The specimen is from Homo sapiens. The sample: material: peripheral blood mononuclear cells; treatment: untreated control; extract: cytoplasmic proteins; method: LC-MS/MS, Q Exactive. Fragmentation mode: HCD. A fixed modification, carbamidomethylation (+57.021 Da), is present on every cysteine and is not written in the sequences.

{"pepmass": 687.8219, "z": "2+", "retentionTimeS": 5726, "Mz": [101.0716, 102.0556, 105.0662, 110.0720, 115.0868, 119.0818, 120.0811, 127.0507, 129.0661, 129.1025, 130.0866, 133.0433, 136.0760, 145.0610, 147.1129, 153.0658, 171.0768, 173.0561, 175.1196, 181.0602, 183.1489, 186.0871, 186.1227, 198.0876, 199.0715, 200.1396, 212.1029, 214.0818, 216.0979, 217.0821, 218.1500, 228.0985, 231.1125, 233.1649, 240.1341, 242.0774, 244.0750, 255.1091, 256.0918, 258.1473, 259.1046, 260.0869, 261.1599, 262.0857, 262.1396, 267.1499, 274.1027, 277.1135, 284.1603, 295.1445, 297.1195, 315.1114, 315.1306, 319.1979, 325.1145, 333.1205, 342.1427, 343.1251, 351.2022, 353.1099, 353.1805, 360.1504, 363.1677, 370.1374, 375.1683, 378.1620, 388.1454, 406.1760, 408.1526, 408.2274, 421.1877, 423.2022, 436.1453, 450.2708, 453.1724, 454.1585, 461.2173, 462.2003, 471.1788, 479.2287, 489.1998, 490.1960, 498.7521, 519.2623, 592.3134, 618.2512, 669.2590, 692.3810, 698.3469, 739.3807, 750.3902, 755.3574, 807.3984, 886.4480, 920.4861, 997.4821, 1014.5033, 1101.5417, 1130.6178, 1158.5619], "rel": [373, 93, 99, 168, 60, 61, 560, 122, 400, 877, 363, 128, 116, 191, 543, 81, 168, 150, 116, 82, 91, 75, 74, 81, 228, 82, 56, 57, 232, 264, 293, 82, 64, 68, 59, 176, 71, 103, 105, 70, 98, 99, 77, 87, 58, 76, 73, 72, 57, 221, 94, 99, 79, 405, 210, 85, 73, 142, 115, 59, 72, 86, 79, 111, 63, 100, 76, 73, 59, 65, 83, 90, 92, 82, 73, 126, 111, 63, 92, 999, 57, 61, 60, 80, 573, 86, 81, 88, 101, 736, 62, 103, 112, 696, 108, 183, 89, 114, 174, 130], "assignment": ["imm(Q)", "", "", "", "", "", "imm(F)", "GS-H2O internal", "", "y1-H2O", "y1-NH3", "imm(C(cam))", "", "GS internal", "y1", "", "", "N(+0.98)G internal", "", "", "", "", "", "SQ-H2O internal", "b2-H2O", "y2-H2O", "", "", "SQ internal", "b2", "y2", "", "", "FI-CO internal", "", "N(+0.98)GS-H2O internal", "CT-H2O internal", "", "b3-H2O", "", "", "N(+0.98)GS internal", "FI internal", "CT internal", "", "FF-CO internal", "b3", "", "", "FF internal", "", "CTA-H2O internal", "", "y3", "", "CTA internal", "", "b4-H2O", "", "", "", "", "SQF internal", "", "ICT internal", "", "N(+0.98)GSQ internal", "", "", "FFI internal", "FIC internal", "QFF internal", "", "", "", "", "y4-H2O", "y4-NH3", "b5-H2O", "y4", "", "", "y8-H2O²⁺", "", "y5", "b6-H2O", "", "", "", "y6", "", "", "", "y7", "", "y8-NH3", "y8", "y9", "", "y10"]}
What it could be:
1) TN(+0.98)GSQFFICTAK - 0.99
Modifications: deamidation on N2
Monoisotopic mass: 1373.6286 Da
Mass error: +0.5 ppm
Precursor neutral mass: 1373.629 Da
Order not shown by the fragments: T1-N2